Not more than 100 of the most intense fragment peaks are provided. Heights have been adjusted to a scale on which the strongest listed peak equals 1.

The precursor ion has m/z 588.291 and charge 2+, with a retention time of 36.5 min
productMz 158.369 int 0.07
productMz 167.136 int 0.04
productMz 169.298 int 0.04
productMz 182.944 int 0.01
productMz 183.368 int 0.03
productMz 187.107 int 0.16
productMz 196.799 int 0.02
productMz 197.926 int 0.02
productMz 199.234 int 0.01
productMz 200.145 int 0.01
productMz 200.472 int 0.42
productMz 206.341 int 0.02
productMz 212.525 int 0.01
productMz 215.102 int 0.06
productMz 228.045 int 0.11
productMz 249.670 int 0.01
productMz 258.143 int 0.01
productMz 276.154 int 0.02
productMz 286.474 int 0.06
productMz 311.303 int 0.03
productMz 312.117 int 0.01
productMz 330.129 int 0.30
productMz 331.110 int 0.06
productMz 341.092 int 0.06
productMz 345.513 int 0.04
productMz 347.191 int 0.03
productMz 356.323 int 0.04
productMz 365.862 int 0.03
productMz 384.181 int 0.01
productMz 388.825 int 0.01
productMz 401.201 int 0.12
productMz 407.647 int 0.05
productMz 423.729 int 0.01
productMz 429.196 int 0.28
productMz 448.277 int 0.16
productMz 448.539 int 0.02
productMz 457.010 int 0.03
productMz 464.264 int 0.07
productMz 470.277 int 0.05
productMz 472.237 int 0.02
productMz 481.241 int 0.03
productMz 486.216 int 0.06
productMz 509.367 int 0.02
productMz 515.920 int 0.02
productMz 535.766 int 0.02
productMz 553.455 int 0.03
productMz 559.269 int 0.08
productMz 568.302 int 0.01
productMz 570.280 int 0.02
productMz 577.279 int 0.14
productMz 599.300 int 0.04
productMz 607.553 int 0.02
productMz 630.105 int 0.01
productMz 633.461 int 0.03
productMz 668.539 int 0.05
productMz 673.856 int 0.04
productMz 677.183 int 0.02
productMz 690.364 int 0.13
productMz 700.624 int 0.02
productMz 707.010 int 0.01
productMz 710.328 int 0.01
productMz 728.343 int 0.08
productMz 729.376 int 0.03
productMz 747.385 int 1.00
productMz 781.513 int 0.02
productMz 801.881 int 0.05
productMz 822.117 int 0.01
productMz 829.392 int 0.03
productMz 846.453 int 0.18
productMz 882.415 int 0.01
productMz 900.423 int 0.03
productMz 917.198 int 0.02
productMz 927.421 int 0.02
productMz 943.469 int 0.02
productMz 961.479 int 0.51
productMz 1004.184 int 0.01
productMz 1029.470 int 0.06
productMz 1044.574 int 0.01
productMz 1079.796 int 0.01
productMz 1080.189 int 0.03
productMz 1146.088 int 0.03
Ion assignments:
y2 +Q[+0.9840]K	276.154
y3 +A	347.191
y5 +ET	577.279
y6 +L	690.364
y7 +G	747.385
y8 +V	846.453
y8++	423.729
y9 +D	961.479
y9++	481.241
b2 +DV	215.102
b3 +D	330.129
b4 +V	429.196
b5 +G	486.216
b6 +L	599.300
b7 +E	728.343
b8 +T	829.392
b9 +A	900.423
b10 +Q[+0.9840]	1029.470
y2-H2O	258.143
y5-H2O	559.269
y7-H2O	729.376
y9-H2O	943.469
y9-H2O++	472.237
b3-H2O	312.117
b7-H2O	710.328
b9-H2O	882.415
a2	187.107
a4	401.201
Potential peptides:
1. DVDVGLETAQ[+0.9840]K (firm)
Mods: deamidation on Q10 | Formula: C49H82N12O21 | Monoisotopic mass: 1174.5717 Da | Matched intensity: 63% | Bond coverage: 9 of 10 | Precursor neutral mass: 1174.567 Da | Order taken from the database: D1-V2

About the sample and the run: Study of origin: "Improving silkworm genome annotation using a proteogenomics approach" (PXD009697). This sample is of Bombyx mori origin. Protein cleavage by trypsin. Acquired on LTQ Orbitrap.